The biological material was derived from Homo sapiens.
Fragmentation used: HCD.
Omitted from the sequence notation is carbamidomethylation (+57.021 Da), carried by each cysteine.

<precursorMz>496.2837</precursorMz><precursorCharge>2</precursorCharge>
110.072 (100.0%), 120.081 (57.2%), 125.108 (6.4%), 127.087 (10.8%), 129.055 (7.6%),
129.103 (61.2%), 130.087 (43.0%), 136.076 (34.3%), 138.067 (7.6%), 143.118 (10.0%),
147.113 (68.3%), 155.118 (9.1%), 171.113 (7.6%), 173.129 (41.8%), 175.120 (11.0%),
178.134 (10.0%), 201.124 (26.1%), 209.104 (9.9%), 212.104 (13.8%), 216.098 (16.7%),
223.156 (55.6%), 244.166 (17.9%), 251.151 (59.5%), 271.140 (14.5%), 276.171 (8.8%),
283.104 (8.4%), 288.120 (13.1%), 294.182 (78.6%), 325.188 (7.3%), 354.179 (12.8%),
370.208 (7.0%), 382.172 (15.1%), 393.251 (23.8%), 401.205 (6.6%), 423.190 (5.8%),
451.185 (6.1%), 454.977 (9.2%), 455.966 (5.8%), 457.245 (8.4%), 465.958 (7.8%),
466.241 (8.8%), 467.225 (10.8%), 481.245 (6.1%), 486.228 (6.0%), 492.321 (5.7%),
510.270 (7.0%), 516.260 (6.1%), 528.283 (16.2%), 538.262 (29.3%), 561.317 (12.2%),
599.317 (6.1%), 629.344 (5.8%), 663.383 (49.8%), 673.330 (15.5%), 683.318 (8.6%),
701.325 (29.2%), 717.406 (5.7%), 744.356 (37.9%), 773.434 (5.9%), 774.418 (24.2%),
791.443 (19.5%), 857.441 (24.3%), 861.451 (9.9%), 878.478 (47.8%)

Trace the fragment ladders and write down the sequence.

The precursor, m/z 496.2837 with charge state 2+, has neutral mass 990.553 Da.

y series from the C-terminal end, starting value H2O + H+ (19.018):
y1 147.113: +128.095 = K
y2 294.182: +147.069 = F
y3 393.251: +99.069 = V
y4 492.321: +99.070 = V
y6 663.383: +171.062 = a gap that may be G + N (this step gives no order)
y7 791.443: +128.060 = Q
y8 878.478: +87.035 = S
Final y -> MH+: 113.08 = L/I

Series: b; read from: N-terminus; start: a proton (1.007):
b2 201.124: +200.117 = a gap that may be L/I + S, or T + V (this step gives no order)
b(n) 599.317: +398.193 = a gap, not read here
From the end of the b ladder to the whole peptide (MH+, less water): 374.23 = a gap, not read here

Putting the steps together: LSQ(171.062 Da)VVFK. This is not a full sequence. I and L are not distinguished.

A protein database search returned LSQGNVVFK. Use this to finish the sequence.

GN accounts for the 171.062 gap (calc. 171.064).
Total: 990.550 Da calculated, 990.553 Da from the precursor.

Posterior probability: 99%
Fragment matches:
120.081  imm F
129.103  y1-H2O
130.087  y1-NH3
147.113  y1
173.129  a2
201.124  b2
271.140  int. GNV
276.171  y2-H2O
294.182  y2
370.208  int. GNVV
393.251  y3
492.321  y4
599.317  b6
663.383  y6
774.418  y7-NH3
791.443  y7
861.451  y8-NH3
878.478  y8